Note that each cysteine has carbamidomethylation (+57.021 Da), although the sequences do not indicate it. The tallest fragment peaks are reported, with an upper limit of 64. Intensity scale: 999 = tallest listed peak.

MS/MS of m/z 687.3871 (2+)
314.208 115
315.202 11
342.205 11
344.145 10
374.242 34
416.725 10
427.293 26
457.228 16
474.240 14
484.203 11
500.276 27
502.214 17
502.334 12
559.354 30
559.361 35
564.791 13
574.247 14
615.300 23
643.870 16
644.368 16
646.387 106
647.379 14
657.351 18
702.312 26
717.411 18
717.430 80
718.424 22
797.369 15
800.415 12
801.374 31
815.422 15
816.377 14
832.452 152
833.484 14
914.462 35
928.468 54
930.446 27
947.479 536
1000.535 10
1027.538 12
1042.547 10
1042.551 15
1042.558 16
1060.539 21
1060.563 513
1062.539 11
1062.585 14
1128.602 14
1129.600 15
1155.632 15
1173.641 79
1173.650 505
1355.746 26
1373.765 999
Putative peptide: SIIIN[Deamidated]DASGKQVK, high
Modified residues: deamidation on N5 | Elemental formula: C59H104N16O21 | Precursor error: +2.5 ppm | Intensity explained: 85% | Backbone bonds with an ion: 11 of 12 | Protein: T9SS C-terminal target domain-containing protein (D1632_13480, A0A3M7L7M7) | Residues: 863-875 | Protein's organism: Chryseobacterium nematophagum | Observed mass: 1372.760 Da | Stretches of unproven order: V12-K13
What each peak is:
314.21	b3
342.21	int IIN[Deamidated]
344.15	int IN[Deamidated]D
374.24	y3
416.73	y8^2+
427.29	b4
457.23	int IIN[Deamidated]D
474.24	y9^2+
502.33	y4
559.35	y5
564.79	b11^2+
643.87	y12^2+
644.37	y12^2+ 13C
646.39	y6
657.35	b6
717.43	y7
815.42	b8
832.45	y8
930.45	y9-NH3
947.48	y9
1000.54	b10
1042.55	y10-H2O
1060.56	y10
1128.60	b11
1129.60	b11 13C
1155.63	y11-H2O
1173.65	y11
1373.77	precursor

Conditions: The sample derives from Chryseobacterium nematophagum. Experimental condition: material: culture supernatant (secreted proteins); genotype: wild type; time: overnight culture; extract: TCA precipitation. The digest was prepared with trypsin. The mass spectrometer was timsTOF HT.